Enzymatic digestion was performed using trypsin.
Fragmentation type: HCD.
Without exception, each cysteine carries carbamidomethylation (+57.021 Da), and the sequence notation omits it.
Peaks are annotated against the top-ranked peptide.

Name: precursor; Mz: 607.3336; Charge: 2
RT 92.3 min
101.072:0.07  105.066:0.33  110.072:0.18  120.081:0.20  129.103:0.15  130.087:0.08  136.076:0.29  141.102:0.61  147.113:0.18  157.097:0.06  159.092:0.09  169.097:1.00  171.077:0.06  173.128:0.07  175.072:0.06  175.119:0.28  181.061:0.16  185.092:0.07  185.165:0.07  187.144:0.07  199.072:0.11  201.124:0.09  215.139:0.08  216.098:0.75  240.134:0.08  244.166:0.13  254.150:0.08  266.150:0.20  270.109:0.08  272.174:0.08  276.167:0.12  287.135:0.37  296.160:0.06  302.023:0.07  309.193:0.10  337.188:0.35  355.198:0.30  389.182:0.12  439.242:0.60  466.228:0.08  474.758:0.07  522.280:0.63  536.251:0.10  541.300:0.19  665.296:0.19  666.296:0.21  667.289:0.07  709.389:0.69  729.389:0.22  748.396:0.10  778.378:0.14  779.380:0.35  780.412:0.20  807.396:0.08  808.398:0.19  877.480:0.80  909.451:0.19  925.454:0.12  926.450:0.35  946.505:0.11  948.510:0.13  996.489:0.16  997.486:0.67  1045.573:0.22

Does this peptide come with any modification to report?
Negative.

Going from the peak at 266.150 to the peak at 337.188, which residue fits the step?
The separation is 71.038, consistent with alanine (A) at residue mass 71.037.

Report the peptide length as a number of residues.
The peptide is 13 residues long.

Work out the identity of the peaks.
- 129.103: y1-H2O
- 130.087: y1-NH3
- 141.102: a2
- 147.113: y1
- 169.097: b2
- 240.134: internal APA
- 244.166: y2
- 266.150: b3
- 309.193: a4
- 337.188: b4
- 355.198: y7^2
- 439.242: y9^2
- 466.228: internal PAPEA
- 474.758: y10^2
- 541.300: y5
- 709.389: y7
- 877.480: y9
- 948.510: y10
- 1045.573: y11

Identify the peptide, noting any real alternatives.
PAPAPAPAPEAPK
Probability: 99%